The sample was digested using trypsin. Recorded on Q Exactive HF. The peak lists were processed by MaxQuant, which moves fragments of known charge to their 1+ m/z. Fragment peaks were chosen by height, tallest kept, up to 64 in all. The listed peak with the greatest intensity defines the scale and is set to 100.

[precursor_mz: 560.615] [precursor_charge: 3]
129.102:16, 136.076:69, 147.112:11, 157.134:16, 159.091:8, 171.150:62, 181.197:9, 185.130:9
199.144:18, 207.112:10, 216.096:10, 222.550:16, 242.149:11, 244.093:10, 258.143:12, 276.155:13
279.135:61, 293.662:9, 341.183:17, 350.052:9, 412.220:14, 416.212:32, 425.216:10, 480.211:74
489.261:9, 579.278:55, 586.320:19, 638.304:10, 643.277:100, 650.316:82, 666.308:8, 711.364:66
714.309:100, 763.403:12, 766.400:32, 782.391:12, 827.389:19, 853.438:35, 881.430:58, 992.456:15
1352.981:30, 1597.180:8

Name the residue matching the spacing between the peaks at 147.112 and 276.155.
With a residue mass of 129.043, glutamate (E) matches the gap of 129.043.

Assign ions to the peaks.
129.102 y1-H2O | 136.076 imm Y | 147.112 y1 | 157.134 internal AL-CO | 171.150 a2 | 185.130 internal AL | 199.144 b2 | 216.096 internal NE-CO | 244.093 internal NE | 258.143 y2-H2O | 276.155 y2 | 341.183 internal PTAA | 412.220 internal PTAAA | 416.212 y4-CH4SO | 480.211 y4 | 579.278 y5-CH4SO | 643.277 y5 | 650.316 y6-CH4SO | 711.364 b7 | 714.309 y6 | 827.389 y7 | 853.438 b9

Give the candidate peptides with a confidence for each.
1) VVNEPTAAALAYGM(ox)EK, probability 0.99

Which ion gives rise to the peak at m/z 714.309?
m/z 714.309 = y6; the last 6 residues (AYGMEK), charge 1+.

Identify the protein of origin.
Iron-sulfur cluster biogenesis chaperone, mitochondrial (BJF96_g2420, A0A2J8CSB9), residues 210 to 225.